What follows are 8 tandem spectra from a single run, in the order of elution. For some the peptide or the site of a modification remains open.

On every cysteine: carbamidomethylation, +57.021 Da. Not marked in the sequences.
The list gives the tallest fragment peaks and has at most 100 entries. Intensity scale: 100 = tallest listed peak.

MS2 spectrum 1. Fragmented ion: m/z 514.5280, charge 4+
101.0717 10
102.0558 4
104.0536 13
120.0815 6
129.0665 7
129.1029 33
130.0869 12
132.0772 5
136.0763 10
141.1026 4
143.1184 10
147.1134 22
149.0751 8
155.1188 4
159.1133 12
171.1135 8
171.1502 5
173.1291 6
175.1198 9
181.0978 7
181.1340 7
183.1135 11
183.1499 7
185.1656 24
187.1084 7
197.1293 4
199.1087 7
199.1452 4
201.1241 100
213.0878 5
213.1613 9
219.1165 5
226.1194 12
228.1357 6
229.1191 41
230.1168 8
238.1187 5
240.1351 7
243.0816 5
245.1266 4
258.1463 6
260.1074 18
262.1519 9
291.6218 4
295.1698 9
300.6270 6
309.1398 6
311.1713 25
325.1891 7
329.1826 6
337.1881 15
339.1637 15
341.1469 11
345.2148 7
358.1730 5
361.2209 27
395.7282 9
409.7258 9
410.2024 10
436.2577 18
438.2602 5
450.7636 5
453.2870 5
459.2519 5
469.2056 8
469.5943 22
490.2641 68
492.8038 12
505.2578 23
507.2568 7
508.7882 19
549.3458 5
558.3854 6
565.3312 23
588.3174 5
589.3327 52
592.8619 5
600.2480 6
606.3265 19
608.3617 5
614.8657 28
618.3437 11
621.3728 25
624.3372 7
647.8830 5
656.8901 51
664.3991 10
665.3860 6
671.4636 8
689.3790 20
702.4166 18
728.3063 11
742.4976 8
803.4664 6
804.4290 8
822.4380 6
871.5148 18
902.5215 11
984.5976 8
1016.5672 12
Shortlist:
1) MQPDQQVVINCAIVRGVK - 0.99
Elemental formula: C87H151N27O26S2
Precursor error: +3.1 ppm
Observed mass: 2054.083 Da
Fragment annotation:
m/z 101.0717: imm. Q
m/z 104.0536: imm. M
m/z 129.1029: y1-H2O
m/z 130.0869: y1-NH3
m/z 147.1134: y1
m/z 243.0816: b2-NH3
m/z 260.1074: b2
m/z 508.7882: y9++
m/z 565.3312: y10++
m/z 600.2480: b5
m/z 614.8657: y11++
m/z 664.3991: y12++
m/z 671.4636: y6
m/z 728.3063: b6
m/z 742.4976: y7
m/z 902.5215: y8
m/z 1016.5672: y9

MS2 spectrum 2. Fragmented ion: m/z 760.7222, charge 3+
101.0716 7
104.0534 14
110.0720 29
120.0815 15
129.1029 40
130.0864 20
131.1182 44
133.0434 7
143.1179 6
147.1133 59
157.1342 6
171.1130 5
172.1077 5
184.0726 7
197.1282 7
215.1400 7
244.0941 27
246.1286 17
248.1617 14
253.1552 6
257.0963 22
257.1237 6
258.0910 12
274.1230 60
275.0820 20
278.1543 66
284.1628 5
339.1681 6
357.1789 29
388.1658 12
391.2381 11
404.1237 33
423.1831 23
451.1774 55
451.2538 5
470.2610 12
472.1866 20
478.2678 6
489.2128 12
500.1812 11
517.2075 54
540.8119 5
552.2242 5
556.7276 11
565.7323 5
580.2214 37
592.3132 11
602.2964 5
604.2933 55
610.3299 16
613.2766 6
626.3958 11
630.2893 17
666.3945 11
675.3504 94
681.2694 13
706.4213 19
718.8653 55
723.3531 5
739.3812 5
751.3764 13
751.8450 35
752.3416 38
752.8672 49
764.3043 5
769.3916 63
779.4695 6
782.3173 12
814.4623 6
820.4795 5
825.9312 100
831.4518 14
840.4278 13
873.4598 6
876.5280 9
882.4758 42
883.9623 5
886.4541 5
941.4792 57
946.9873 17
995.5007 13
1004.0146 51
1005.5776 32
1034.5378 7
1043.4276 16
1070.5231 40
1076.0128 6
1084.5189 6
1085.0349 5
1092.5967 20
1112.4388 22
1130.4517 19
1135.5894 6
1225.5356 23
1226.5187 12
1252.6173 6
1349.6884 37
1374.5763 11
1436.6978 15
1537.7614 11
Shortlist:
1) ICNEILTSPCSPEIRVYTK - 0.99
Elemental formula: C98H162N26O32S2
Precursor error: +6.9 ppm
Observed mass: 2279.145 Da
Fragment annotation:
m/z 129.1029: y1-H2O
m/z 130.0864: y1-NH3
m/z 133.0434: imm. C(cam)
m/z 147.1133: y1
m/z 197.1282: int(LT-H2O)
m/z 215.1400: int(LT)
m/z 244.0941: int(NE)
m/z 246.1286: a2
m/z 248.1617: y2
m/z 258.0910: int(PC)
m/z 274.1230: b2
m/z 275.0820: int(CN)
m/z 339.1681: int(NEI-H2O)
m/z 357.1789: int(NEI)
m/z 388.1658: b3
m/z 404.1237: int(CNE)
m/z 470.2610: int(NEIL)
m/z 489.2128: a4
m/z 500.1812: b4-NH3
m/z 517.2075: b4
m/z 602.2964: a5
m/z 613.2766: b5-NH3
m/z 630.2893: b5
m/z 666.3945: y5
m/z 675.3504: y11++
m/z 718.8653: y12++
m/z 769.3916: y13++
m/z 779.4695: y6
m/z 825.9312: y14++
m/z 873.4598: y15-H2O++
m/z 882.4758: y15++
m/z 946.9873: y16++
m/z 995.5007: y17-NH3++
m/z 1004.0146: y17++
m/z 1005.5776: y8
m/z 1092.5967: y9
m/z 1252.6173: y10
m/z 1349.6884: y11
m/z 1436.6978: y12
m/z 1537.7614: y13

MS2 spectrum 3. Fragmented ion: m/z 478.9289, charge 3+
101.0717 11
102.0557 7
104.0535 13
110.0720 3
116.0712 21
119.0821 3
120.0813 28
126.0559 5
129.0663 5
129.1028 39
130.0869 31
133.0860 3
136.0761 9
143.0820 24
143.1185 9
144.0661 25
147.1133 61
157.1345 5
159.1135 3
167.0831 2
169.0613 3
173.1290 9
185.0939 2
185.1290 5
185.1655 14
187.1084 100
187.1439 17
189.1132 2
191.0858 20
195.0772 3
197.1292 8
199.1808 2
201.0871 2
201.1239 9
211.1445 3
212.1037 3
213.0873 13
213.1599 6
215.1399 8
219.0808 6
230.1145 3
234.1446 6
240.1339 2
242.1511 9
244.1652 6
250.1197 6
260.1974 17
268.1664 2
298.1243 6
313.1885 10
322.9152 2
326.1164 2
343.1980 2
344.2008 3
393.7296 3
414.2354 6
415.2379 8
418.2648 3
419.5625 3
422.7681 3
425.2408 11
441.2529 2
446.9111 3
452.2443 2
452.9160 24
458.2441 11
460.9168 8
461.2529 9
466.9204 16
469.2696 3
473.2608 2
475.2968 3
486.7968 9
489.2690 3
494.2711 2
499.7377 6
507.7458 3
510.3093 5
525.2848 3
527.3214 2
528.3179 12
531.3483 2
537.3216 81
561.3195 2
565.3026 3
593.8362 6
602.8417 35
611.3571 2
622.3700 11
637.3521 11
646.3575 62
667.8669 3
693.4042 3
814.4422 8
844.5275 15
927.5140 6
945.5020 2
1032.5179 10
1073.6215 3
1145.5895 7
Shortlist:
1) (+42.01)-TSMTQSLREVIK - 0.99
Elemental formula: C60H107N17O21S
Precursor error: +7.0 ppm
Observed mass: 1433.765 Da
Fragment annotation:
m/z 101.0717: imm. Q
m/z 102.0557: imm. E
m/z 104.0535: imm. M
m/z 116.0712: a1
m/z 129.1028: y1-H2O
m/z 130.0869: y1-NH3
m/z 144.0661: b1
m/z 147.1133: y1
m/z 213.0873: b2-H2O
m/z 260.1974: y2
m/z 422.7681: y7++
m/z 486.7968: y8++
m/z 528.3179: y9-H2O++
m/z 537.3216: y9++
m/z 593.8362: y10-H2O++
m/z 602.8417: y10++
m/z 637.3521: y11-H2O++
m/z 646.3575: y11++
m/z 844.5275: y7

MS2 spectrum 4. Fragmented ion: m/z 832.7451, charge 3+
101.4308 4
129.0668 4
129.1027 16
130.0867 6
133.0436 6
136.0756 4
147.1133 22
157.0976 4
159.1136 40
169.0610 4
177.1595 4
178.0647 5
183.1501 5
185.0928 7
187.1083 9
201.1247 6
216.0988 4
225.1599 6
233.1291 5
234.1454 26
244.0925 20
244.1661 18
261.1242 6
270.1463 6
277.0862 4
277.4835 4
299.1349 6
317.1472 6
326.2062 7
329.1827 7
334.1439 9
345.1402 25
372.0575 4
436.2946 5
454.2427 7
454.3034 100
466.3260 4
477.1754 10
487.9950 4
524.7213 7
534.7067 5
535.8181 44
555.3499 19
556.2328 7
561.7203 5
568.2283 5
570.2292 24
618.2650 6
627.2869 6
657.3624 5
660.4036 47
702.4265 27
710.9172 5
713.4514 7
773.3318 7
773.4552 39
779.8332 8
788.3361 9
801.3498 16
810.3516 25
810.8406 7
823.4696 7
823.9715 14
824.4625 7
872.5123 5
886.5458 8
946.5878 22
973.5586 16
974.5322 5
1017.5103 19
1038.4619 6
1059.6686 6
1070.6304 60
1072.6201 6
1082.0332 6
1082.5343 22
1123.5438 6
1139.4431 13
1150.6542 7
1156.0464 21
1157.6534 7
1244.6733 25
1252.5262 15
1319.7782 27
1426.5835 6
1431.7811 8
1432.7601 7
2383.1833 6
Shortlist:
1) SVM(+15.99)ESSDRCALSSPSLAFTPPIK - 0.99
Elemental formula: C106H174N28O37S2
Precursor error: +3.9 ppm
Observed mass: 2495.213 Da
Fragment annotation:
m/z 129.1027: y1-H2O
m/z 130.0867: y1-NH3
m/z 133.0436: imm. C(cam)
m/z 147.1133: y1
m/z 157.0976: int(SP-CO)
m/z 159.1136: a2
m/z 185.0928: int(SP)
m/z 187.1083: b2
m/z 201.1247: int(LS)
m/z 270.1463: b3-CH4SO
m/z 277.0862: int(M(+15.99)E)
m/z 334.1439: b3
m/z 436.2946: y4-H2O
m/z 454.3034: y4
m/z 534.7067: b9++
m/z 535.8181: y10++
m/z 555.3499: y5
m/z 561.7203: b10-NH3++
m/z 570.2292: b10++
m/z 618.2650: b11-NH3++
m/z 702.4265: y6
m/z 773.4552: y7
m/z 886.5458: y8
m/z 973.5586: y9
m/z 1017.5103: y19++
m/z 1070.6304: y10
m/z 1082.0332: y20++
m/z 1139.4431: b10
m/z 1157.6534: y11
m/z 1244.6733: y12
m/z 1252.5262: b11
m/z 1426.5835: b13

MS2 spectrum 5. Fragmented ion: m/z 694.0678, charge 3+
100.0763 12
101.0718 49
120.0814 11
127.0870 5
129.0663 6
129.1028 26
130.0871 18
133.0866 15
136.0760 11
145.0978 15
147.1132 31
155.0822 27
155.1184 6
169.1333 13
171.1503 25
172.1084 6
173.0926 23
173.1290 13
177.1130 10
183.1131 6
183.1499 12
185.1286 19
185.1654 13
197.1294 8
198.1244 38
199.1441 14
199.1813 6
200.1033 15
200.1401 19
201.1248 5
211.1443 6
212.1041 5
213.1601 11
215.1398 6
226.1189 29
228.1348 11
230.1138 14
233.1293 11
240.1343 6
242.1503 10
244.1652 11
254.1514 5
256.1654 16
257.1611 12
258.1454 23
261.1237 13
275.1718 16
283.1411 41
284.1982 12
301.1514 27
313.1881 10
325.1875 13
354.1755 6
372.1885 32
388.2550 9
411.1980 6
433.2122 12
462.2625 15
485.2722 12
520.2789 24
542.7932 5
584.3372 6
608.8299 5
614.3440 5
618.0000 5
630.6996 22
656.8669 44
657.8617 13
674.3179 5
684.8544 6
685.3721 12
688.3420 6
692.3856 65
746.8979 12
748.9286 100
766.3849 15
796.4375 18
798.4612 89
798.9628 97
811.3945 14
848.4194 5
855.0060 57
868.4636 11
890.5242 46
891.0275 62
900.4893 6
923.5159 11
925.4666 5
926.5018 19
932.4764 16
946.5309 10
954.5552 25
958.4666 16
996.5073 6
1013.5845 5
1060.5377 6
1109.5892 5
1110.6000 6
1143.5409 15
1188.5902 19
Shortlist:
1) ATQALVLAPTRELAQ(+0.98)QIQK - 0.55
2) ATQALVLAPTRELAQQ(+0.98)IQK - 0.40
The fragments leave the site open.
Observed mass: 2079.182 Da
Fragment annotation (first sequence):
m/z 101.0718: imm. Q
m/z 129.1028: y1-H2O
m/z 130.0871: y1-NH3
m/z 145.0978: a2
m/z 147.1132: y1
m/z 155.0822: b2-H2O
m/z 173.0926: b2
m/z 257.1611: y2-H2O
m/z 258.1454: y2-NH3
m/z 275.1718: y2
m/z 283.1411: b3-H2O
m/z 284.1982: int(ALV)
m/z 301.1514: b3
m/z 313.1881: int(QAL)
m/z 354.1755: b4-H2O
m/z 372.1885: b4
m/z 388.2550: y3
m/z 485.2722: b5
m/z 584.3372: b6
m/z 656.8669: y11++
m/z 692.3856: y12++
m/z 748.9286: y13++
m/z 798.4612: y14++
m/z 798.9628: y14++ iso1
m/z 855.0060: y15++
m/z 890.5242: y16++
m/z 891.0275: y16++ iso1
m/z 954.5552: y17++

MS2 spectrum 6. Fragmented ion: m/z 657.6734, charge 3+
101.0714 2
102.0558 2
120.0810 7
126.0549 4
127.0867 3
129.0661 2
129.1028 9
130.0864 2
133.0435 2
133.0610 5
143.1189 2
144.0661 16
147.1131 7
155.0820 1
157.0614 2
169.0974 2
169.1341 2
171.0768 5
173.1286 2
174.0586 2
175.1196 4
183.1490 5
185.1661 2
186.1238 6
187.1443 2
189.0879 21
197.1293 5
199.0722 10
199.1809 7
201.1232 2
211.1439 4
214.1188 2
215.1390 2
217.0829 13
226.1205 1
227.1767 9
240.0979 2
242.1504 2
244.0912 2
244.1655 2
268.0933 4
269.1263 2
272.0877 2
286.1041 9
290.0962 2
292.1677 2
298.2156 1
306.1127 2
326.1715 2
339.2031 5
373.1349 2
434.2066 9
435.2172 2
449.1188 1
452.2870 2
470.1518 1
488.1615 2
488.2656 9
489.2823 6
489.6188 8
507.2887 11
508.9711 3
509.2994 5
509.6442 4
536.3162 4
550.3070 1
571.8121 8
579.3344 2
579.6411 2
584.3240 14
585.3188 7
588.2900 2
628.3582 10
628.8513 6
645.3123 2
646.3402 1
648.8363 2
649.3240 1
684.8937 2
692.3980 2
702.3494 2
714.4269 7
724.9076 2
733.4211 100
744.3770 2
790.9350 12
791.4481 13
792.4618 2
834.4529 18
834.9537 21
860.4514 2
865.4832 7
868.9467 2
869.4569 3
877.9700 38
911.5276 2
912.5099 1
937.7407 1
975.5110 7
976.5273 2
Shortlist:
1) DTSSDPLLELRVGPGVCR - 0.99
Elemental formula: C82H139N25O29S
Precursor error: +4.7 ppm
Observed mass: 1969.998 Da
Fragment annotation:
m/z 102.0558: imm. E
m/z 127.0867: int(GP-CO)
m/z 133.0435: imm. C(cam)
m/z 155.0820: int(GP)
m/z 175.1196: y1
m/z 183.1490: int(PL-CO)
m/z 189.0879: a2
m/z 199.0722: b2-H2O
m/z 199.1809: int(LL-CO)
m/z 211.1439: int(PL)
m/z 217.0829: b2
m/z 227.1767: int(LL)
m/z 286.1041: b3-H2O
m/z 326.1715: int(DPL)
m/z 373.1349: b4-H2O
m/z 488.1615: b5-H2O
m/z 507.2887: y9++
m/z 571.8121: y10++
m/z 588.2900: y5
m/z 628.3582: y11++
m/z 645.3123: y6
m/z 684.8937: y12++
m/z 724.9076: y13-NH3++
m/z 733.4211: y13++
m/z 744.3770: y7
m/z 790.9350: y14++
m/z 834.4529: y15++
m/z 834.9537: y15++ iso1
m/z 869.4569: y16-NH3++
m/z 877.9700: y16++

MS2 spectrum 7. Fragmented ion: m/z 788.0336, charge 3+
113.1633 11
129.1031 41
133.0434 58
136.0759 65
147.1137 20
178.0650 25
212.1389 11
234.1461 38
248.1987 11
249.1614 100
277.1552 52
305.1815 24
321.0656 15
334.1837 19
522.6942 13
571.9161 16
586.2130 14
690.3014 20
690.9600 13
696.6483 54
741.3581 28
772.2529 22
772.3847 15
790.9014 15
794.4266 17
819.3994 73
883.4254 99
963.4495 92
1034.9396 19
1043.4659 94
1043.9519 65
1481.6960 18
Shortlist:
1) IYCCGAGVAADAEMTTRMVASK - 0.90
Elemental formula: C96H160N28O33S4
Precursor error: +8.6 ppm
Observed mass: 2361.079 Da
Fragment annotation:
m/z 129.1031: y1-H2O
m/z 133.0434: imm. C(cam)
m/z 136.0759: imm. Y
m/z 147.1137: y1
m/z 234.1461: y2
m/z 249.1614: a2
m/z 277.1552: b2
m/z 305.1815: y3
m/z 741.3581: y14++
m/z 790.9014: y15++
m/z 819.3994: y16++
m/z 883.4254: y18++
m/z 963.4495: y19++
m/z 1034.9396: y20-NH3++
m/z 1043.4659: y20++
m/z 1481.6960: y14

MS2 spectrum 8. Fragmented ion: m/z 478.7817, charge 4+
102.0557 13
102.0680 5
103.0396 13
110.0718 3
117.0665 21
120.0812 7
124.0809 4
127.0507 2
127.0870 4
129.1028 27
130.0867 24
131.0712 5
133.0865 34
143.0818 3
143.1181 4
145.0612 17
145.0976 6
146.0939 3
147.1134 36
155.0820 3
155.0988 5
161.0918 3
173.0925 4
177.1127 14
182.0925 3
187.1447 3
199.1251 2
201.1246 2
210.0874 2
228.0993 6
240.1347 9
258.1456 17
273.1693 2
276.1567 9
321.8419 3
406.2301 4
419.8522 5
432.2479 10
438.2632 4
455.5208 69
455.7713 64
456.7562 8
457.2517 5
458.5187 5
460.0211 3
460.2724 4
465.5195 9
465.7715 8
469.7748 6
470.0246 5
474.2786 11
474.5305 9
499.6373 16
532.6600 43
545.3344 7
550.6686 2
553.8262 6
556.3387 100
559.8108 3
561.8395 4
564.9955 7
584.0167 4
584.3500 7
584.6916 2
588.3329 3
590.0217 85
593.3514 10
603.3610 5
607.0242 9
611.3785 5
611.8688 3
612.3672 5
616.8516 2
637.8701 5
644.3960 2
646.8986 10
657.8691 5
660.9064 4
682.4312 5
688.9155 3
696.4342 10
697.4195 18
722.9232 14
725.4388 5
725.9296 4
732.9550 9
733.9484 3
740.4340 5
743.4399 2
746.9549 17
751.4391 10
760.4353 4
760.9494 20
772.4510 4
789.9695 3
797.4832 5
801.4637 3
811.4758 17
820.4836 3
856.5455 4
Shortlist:
1) GSTAVGVRGRDIVVLGVEK - 0.99
Elemental formula: C82H146N26O26
Precursor error: +3.9 ppm
Observed mass: 1911.098 Da
Fragment annotation:
m/z 102.0557: imm. E
m/z 117.0665: a2
m/z 127.0507: b2-H2O
m/z 129.1028: y1-H2O
m/z 130.0867: y1-NH3
m/z 145.0612: b2
m/z 145.0976: int(TA-CO)
m/z 147.1134: y1
m/z 155.0820: int(TA-H2O)
m/z 173.0925: int(TA)
m/z 228.0993: b3-H2O
m/z 258.1456: y2-H2O
m/z 273.1693: y5++
m/z 276.1567: y2
m/z 432.2479: y4
m/z 474.2786: p-H2O++++
m/z 474.5305: p-H2O++++ iso1
m/z 499.6373: y14+++
m/z 532.6600: y15+++
m/z 545.3344: y5
m/z 556.3387: y16+++
m/z 590.0217: y17+++
m/z 644.3960: y6
m/z 740.4340: y14-NH3++
m/z 760.4353: b16-H2O++
m/z 789.9695: y15-NH3++
m/z 856.5455: y8

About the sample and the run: Taxonomy: Homo sapiens. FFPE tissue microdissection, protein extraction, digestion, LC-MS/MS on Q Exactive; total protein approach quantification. Recorded for this sample: material: colorectal tissue, microdissected cells (FFPE); clinical group: cancer. Protease: trypsin. Precursors were fragmented using HCD.